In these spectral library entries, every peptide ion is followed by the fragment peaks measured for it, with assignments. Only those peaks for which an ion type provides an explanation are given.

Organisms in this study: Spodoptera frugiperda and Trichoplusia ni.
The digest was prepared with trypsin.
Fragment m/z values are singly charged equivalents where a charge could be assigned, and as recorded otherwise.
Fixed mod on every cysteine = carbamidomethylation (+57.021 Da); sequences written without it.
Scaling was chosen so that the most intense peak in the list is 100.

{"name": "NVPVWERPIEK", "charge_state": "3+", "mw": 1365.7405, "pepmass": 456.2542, "x": [129.102,130.086,147.113,159.092,169.134,186.124,197.128,214.119,385.215,771.439,957.521,1056.579,1153.638], "y": [12,4,10,3,26,57,23,11,4,11,100,15,58], "annotation": ["y1-H2O","y1-NH3","y1","imm W","int. VP-CO","a2","int. VP","b2","y9^3+","y6","y7","y8","y9"]}
Assignment confidence: confident, 99%

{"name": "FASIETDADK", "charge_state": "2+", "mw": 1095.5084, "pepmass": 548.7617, "x": [120.081,129.102,130.086,147.113,159.077,173.128,183.113,187.072,191.118,201.123,215.139,217.082,219.113,243.133,244.129,262.139,288.136,302.099,306.145,312.153,328.114,330.164,333.177,346.123,403.144,448.204,660.277,678.293,791.377,860.398,878.409,949.446], "y": [100,11,6,11,3,17,2,1,39,9,1,3,19,2,1,8,6,1,5,1,3,3,12,2,3,6,6,16,5,2,18,6], "annotation": ["imm F","y1-H2O","y1-NH3","y1","int. AS","int. SI-CO","int. SI-H2O","int. DA","a2","int. SI","int. IE-CO","int. TD","b2","int. IE","y2-H2O","y2","b3-H2O","int. DAD","b3","int. SIE-H2O","int. ETD-H2O","int. SIE","y3","int. ETD","int. TDAD","y4","y6-H2O","y6","y7","y8-H2O","y8","y9"]}
Assignment confidence: confident, 99%